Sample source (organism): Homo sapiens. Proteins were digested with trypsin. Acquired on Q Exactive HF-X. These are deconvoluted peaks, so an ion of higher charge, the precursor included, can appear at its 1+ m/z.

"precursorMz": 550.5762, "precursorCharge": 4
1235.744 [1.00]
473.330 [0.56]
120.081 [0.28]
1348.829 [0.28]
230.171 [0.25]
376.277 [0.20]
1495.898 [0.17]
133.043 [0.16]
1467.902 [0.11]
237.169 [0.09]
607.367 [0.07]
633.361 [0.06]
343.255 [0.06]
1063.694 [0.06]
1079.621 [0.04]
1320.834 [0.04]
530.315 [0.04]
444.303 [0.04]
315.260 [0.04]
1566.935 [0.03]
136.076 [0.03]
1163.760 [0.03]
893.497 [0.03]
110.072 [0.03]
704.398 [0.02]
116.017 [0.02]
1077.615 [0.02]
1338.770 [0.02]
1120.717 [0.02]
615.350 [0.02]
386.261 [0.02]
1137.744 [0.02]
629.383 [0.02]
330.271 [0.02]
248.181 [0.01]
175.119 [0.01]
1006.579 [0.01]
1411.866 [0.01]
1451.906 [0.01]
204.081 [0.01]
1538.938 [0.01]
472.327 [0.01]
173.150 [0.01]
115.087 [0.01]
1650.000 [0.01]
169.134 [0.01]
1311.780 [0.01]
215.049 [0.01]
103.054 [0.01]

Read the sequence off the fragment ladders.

The neutral mass calculated from the precursor m/z 550.5762 and charge 4+ is 2198.276 Da.

In the y series, reading runs from the C-terminus and begins at water plus a proton (19.018):
y1 376.277: +357.259 = K(+229.16)
y2 473.330: +97.053 = P
y3 633.361: +160.031 = C(+57.02)
y4 704.398: +71.037 = A
Subtracting the last y ion from MH+: 1494.88 = a gap of unknown composition

The b ladder begins at 1.007 (a proton) and is read from the N-terminus:
b1 343.255: +342.248 = L/I with the terminal +229.16
b2 444.303: +101.048 = T
b3 607.367: +163.064 = Y
b5 1063.694: +456.327 = tentatively K(+229.16) + V, order unknown
b6 1120.717: +57.023 = G
b7 1235.744: +115.027 = D
b8 1348.829: +113.085 = L/I
b9 1495.898: +147.069 = F
b10 1566.935: +71.037 = A
Remainder from the last b ion to MH+ minus water: 614.34 = a gap of unknown composition

So far the sequence reads (tmt)-LTY[456.327]GDLFAC(cam)PK(tmt), with masses in place of the unread parts. Leu and Ile weigh the same, so both are written L.

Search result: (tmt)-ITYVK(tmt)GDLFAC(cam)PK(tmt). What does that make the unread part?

456.327 Da is VK(tmt), whose residues add up to 456.326.
The peptide's calculated mass is 2198.274 Da.

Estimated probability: 99%
Marked peaks: 376.277 -> y1, 473.330 -> y2, 237.169 -> y2++, 633.361 -> y3, 704.398 -> y4, 343.255 -> b1, 444.303 -> b2, 607.367 -> b3, 1063.694 -> b5, 1120.717 -> b6, 1235.744 -> b7, 1348.829 -> b8, 1495.898 -> b9, 1566.935 -> b10, 615.350 -> y3-H2O, 315.260 -> a1, 1320.834 -> a8, 1467.902 -> a9, 1538.938 -> a10, 530.315 -> internal K(tmt)GD, 629.383 -> internal VK(tmt)GD, 120.081 -> imm F, 133.043 -> imm C(cam), 136.076 -> imm Y, 230.171 -> whole tag